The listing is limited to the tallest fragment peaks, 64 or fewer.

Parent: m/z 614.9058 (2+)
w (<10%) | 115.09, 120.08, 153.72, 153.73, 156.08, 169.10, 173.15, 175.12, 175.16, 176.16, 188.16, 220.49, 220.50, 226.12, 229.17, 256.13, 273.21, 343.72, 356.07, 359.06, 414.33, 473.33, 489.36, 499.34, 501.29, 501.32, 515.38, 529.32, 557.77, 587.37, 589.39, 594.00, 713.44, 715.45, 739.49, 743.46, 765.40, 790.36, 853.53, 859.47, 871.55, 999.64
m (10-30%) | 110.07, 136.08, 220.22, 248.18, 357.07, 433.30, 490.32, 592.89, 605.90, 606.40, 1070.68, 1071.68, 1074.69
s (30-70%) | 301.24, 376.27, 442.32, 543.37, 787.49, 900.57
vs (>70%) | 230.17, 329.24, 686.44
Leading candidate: (tmt)-VLTPVNK(tmt)
ID confidence: confident
Lower-ranked matches: none in contention
Elemental formula: C51[13C]8H103N11[15N]2O14
Calculated monoisotopic mass: 1227.7957 Da
Mass error: +1.1 ppm
Share of listed intensity explained: 62%
Bonds covered: 6 of 6
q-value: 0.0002
Annotated peaks:
230.17: tag ion
301.24: a1
329.24: b1
343.72: y4++
376.27: y1
414.33: a2
442.32: b2
490.32: y2
515.38: a3
543.37: b3
589.39: y3
605.90: precursor-H2O++
606.40: precursor-NH3++
686.44: y4
739.49: b5
787.49: y5
853.53: b6
900.57: y6

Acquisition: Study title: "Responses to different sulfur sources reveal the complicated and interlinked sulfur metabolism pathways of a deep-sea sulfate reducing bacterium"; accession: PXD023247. The sample was obtained from Oceanidesulfovibrio marinus. Conditions of this sample: run type: fraction series; strain: CS1; material: cells. Peptides were generated by digestion with trypsin. Precursors were fragmented using HCD; instrument: Q Exactive Plus.